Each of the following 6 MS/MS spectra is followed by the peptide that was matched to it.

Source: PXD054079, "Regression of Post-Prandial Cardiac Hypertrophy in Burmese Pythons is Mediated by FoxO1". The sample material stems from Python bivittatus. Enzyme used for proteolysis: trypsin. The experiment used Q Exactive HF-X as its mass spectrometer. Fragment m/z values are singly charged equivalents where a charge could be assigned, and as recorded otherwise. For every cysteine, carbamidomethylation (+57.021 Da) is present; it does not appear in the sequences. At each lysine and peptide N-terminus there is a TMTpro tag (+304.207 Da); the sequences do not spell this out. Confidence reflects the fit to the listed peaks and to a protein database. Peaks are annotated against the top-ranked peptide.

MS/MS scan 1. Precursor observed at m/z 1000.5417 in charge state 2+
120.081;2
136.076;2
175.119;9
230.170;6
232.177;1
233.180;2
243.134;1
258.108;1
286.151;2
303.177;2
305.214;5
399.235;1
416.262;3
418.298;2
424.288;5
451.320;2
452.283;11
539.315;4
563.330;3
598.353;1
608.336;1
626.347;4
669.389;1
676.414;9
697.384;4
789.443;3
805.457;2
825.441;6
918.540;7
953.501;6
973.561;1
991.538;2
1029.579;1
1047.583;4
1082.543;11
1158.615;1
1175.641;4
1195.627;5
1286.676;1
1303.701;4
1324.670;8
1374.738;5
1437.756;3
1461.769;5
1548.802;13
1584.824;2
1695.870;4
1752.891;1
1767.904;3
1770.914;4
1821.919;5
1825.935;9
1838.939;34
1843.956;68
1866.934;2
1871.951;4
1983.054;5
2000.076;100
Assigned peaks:
* 2000.076 = prec
* 1548.802 = y13
* 1082.543 = b7
* 452.283 = b1
* 175.119 = y1
* 676.414 = y5
* 1324.670 = b9
* 918.540 = y7
* 825.441 = b5
* 953.501 = b6
* 1461.769 = y12
* 305.214 = cleaved tag
* 424.288 = a1
* 1195.627 = b8
* 1374.738 = y11
* 539.315 = b2
* 697.384 = b4
* 1303.701 = y10
* 1175.641 = y9
* 626.347 = b3
* 1047.583 = y8
* 563.330 = y4
* 1437.756 = b10
* 416.262 = y3
* 805.457 = y6
* 991.538 = prec-H2O++
* 286.151 = y2-NH3
* 120.081 = imm F
* 303.177 = y2
* 1584.824 = b11
* 1029.579 = y8-H2O
* 1286.676 = y10-NH3
* 399.235 = y3-NH3
* 669.389 = a4
* 598.353 = a3
* 608.336 = b3-H2O
* 1158.615 = y9-NH3
Top hit: FSSAQQELELFLQR - firm
Monoisotopic mass: 1999.0699 Da; Precursor error: -0.5 ppm

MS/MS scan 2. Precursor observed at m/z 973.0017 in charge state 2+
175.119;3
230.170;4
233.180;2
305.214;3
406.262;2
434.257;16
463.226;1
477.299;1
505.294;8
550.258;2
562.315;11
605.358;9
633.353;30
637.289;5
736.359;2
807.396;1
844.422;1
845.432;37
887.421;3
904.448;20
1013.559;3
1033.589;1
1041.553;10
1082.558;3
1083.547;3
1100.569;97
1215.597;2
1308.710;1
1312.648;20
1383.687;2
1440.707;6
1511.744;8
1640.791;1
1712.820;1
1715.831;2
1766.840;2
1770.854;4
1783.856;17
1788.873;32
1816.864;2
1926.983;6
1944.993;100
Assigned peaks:
* 1944.993 = prec
* 1100.569 = y12
* 845.432 = b6
* 633.353 = b4
* 1312.648 = y14
* 904.448 = y10
* 434.257 = b1
* 562.315 = b3
* 1041.553 = b8
* 605.358 = a4
* 1511.744 = y17
* 505.294 = b2
* 1440.707 = y16
* 637.289 = y7
* 887.421 = y10-NH3
* 1082.558 = y12-H2O
* 305.214 = cleaved tag
* 175.119 = y1
* 1013.559 = a8
* 1083.547 = y12-NH3
* 1383.687 = y15
* 406.262 = a1
* 736.359 = y8
* 550.258 = y6
* 1215.597 = y13
* 463.226 = y5
* 807.396 = y9
* 1308.710 = b11
* 477.299 = a2
Top hit: EAGAPDPVPAVSSGSGSR - firm
Monoisotopic mass: 1943.9873 Da; Precursor error: +0.8 ppm

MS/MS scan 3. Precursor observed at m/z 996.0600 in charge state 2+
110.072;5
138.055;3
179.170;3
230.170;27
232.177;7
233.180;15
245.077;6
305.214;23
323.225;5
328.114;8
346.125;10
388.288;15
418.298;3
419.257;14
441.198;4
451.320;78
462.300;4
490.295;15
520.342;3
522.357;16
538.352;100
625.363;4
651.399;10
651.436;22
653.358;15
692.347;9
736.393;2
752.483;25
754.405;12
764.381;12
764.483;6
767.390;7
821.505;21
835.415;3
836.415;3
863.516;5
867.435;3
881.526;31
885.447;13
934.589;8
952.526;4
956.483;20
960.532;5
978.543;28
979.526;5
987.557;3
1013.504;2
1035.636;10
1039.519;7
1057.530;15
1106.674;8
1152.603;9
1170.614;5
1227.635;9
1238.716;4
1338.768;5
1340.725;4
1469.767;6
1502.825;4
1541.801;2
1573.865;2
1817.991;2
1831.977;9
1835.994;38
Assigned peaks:
* 451.320 = y1
* 305.214 = cleaved tag
* 821.505 = y5
* 956.483 = b6
* 522.357 = y2
* 1057.530 = b7
* 653.358 = b3
* 490.295 = b2
* 419.257 = b1
* 885.447 = b5
* 754.405 = b4
* 1035.636 = y7
* 651.399 = y3
* 1227.635 = b9
* 1152.603 = b8-H2O
* 934.589 = y6
* 1106.674 = y8
* 1039.519 = b7-H2O
* 1469.767 = b11
* 764.483 = y4
* 1170.614 = b8
* 1338.768 = y10
* 462.300 = a2
* 1340.725 = b10
* 625.363 = a3
* 867.435 = b5-H2O
* 736.393 = b4-H2O
Top hit: NAYTMATLGLEAK - firm
Monoisotopic mass: 1990.1054 Da; Precursor error: +0.0 ppm

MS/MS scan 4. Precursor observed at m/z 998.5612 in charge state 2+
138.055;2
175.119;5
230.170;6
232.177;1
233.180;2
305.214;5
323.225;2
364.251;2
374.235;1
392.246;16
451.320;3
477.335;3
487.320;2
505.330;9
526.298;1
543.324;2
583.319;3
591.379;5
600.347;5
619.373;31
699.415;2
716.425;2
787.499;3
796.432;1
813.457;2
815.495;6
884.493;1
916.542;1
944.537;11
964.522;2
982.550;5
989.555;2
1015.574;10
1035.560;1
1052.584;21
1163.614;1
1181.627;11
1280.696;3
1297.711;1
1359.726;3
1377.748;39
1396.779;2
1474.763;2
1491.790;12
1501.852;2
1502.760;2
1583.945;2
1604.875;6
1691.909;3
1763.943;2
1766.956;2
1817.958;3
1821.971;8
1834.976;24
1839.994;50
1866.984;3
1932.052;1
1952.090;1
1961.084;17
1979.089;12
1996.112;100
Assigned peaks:
* 1996.112 = prec
* 1377.748 = y14
* 619.373 = b3
* 1052.584 = y11
* 392.246 = b1
* 1491.790 = y15
* 1181.627 = y12
* 944.537 = b6
* 1015.574 = b7
* 505.330 = b2
* 1604.875 = y16
* 815.495 = b5
* 600.347 = y6
* 305.214 = cleaved tag
* 591.379 = a3
* 175.119 = y1
* 477.335 = a2
* 1280.696 = y13
* 1359.726 = y14-H2O
* 787.499 = a5
* 583.319 = y6-NH3
* 1474.763 = y15-NH3
* 364.251 = a1
* 716.425 = b4
* 989.555 = prec-H2O++
* 699.415 = y7
* 964.522 = y10-NH3
* 543.324 = y5
* 487.320 = b2-H2O
* 1396.779 = b11
* 813.457 = y8
* 1163.614 = y12-H2O
* 796.432 = y8-NH3
* 916.542 = a6
* 884.493 = y9
* 526.298 = y5-NH3
* 1297.711 = b10
* 1035.560 = y11-NH3
Top hit: SLNPVEAPANVGPTGLR - firm
Monoisotopic mass: 1995.1074 Da; Precursor error: +0.2 ppm

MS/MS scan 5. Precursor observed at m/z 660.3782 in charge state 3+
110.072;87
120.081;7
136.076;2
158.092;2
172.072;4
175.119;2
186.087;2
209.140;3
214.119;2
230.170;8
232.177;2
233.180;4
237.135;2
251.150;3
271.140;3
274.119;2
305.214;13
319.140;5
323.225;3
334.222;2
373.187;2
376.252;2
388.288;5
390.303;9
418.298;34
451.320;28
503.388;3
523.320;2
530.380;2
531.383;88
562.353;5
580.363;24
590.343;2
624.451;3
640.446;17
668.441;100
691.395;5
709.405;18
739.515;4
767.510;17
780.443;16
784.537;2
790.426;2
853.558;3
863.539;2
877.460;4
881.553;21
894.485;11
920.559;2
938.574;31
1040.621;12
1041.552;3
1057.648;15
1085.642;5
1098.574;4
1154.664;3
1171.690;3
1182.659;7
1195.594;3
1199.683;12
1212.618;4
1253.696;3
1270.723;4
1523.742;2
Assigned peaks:
* 668.441 = b3
* 531.383 = b2
* 110.072 = imm H
* 418.298 = b1
* 938.574 = b6
* 451.320 = y1
* 580.363 = y2
* 881.553 = b5
* 709.405 = y3
* 640.446 = a3
* 767.510 = b4
* 780.443 = y4
* 1057.648 = a7
* 305.214 = cleaved tag
* 1199.683 = b8
* 894.485 = y5
* 390.303 = a1
* 1182.659 = b8-NH3
* 120.081 = imm F
* 1085.642 = b7
* 691.395 = y3-H2O
* 562.353 = y2-H2O
* 319.140 = int NGF
* 1098.574 = y7
* 739.515 = a4
* 1212.618 = y8
* 1270.723 = b9
* 172.072 = int NG
* 877.460 = y5-NH3
* 251.150 = int LH
* 271.140 = int VNG
* 1253.696 = b9-NH3
* 853.558 = a5
* 1041.552 = y6
* 209.140 = int HV-CO
* 503.388 = a2
* 1195.594 = y8-NH3
* 1171.690 = a8
* 186.087 = int NA
* 214.119 = int VN
* 237.135 = int HV
* 158.092 = int NA-CO
* 863.539 = b5-H2O
* 920.559 = b6-H2O
Top hit: ILHVNGFNAEEK - firm
Monoisotopic mass: 1978.1133 Da; Precursor error: -0.3 ppm

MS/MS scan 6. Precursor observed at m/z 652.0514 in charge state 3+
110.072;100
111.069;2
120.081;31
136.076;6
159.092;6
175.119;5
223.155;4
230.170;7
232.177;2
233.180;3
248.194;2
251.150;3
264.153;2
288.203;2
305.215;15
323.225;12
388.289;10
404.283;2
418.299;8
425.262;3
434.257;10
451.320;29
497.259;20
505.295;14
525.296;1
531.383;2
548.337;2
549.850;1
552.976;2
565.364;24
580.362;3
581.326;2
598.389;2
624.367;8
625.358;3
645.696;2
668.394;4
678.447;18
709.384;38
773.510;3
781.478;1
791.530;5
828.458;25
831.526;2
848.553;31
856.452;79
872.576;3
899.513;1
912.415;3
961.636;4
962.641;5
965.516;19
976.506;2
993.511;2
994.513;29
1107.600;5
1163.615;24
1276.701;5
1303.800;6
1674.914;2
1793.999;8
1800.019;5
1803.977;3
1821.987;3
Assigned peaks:
* 110.072 = imm H
* 856.452 = b5
* 709.384 = b4
* 848.553 = y5
* 120.081 = imm F
* 451.320 = y1
* 828.458 = a5
* 565.364 = y2
* 1163.615 = b8
* 497.259 = b6++
* 965.516 = a6
* 678.447 = y3
* 305.215 = cleaved tag
* 434.257 = b1
* 624.367 = a3
* 1276.701 = b9
* 962.641 = y6 M+1
* 791.530 = y4
* 223.155 = int HI-CO
* 961.636 = y6
* 251.150 = int HI
* 581.326 = b2
* 993.511 = b6
* 831.526 = y5-NH3
* 548.337 = y2-NH3
* 549.850 = y7++
Top hit: EFAGFHIGLLNK - firm
Monoisotopic mass: 1953.1333 Da; Precursor error: -0.5 ppm